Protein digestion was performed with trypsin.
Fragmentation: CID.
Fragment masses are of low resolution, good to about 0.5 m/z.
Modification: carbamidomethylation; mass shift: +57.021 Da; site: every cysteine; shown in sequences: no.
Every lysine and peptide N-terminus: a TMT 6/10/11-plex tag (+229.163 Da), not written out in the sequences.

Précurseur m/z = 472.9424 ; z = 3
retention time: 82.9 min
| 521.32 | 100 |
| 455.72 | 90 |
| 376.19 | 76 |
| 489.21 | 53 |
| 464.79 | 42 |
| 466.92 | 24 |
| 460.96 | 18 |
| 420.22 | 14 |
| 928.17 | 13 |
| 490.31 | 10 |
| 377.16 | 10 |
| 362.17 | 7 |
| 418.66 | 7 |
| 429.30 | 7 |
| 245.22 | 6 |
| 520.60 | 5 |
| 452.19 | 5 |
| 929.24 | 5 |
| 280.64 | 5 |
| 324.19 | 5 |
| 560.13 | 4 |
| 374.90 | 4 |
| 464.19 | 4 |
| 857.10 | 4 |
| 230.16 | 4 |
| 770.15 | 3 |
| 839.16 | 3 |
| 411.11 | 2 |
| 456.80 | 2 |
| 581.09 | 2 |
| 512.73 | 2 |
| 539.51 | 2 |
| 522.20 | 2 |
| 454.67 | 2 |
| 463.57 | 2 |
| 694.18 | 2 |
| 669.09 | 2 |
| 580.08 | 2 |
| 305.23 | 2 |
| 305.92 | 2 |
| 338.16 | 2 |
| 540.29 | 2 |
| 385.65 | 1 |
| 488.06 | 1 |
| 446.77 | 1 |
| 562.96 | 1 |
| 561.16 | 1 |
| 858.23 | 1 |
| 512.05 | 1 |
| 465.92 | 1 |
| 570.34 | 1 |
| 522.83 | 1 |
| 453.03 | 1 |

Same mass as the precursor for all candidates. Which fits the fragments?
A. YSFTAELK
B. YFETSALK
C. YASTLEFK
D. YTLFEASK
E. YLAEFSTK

Candidate B. Matched b and y fragment ions: 5 for A, 13 for B, 3 for C, 3 for D and 2 for E.

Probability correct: 99%
Marked peaks:
- y1, 376.19
- y2, 489.21
- y2^2, 245.22
- y3, 560.13
- y3^2, 280.64
- y4^2, 324.19
- b4, 770.15
- b5, 857.10
- b5^2, 429.30
- b6, 928.17
- b6^2, 464.79
- b7^2, 521.32
- b5-H2O, 839.16
- b5-H2O^2, 420.22
- b6-H2O^2, 455.72
- p-H2O^3, 466.92
- y1 iso1, 377.16
- y2 iso1, 490.31
- y3 iso1, 561.16
- b5 iso1, 858.23
- b6 iso1, 929.24